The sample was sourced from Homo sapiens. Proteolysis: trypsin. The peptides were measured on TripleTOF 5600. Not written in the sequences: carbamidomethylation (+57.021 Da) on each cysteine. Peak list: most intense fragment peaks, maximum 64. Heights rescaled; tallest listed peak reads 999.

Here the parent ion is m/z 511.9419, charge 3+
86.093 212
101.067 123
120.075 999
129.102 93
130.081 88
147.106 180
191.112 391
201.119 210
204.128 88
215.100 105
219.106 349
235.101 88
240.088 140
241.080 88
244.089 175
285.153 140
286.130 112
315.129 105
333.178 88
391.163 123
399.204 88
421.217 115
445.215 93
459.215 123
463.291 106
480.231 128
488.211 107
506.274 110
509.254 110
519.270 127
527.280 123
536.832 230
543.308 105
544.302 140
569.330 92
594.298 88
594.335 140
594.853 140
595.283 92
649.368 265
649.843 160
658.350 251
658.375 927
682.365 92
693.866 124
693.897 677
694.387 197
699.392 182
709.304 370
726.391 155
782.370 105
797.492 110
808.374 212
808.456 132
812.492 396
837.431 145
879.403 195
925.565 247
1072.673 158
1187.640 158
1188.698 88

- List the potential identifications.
  * FAQDFLIRPIGEK (prob. 99%)

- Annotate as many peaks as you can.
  [(658.375, "y11++"), (693.897, "y12++"), (812.492, "y7"), (649.368, "y11-H2O++"), (925.565, "y8"), (536.832, "y9++"), (86.093, "imm. L/I"), (649.843, "y11-NH3++"), (594.335, "y10++"), (506.274, "parent-NH3+++"), (463.291, "y8++"), (315.129, "AQD internal"), (543.308, "y5"), (129.102, "y1-H2O"), (333.178, "y3")]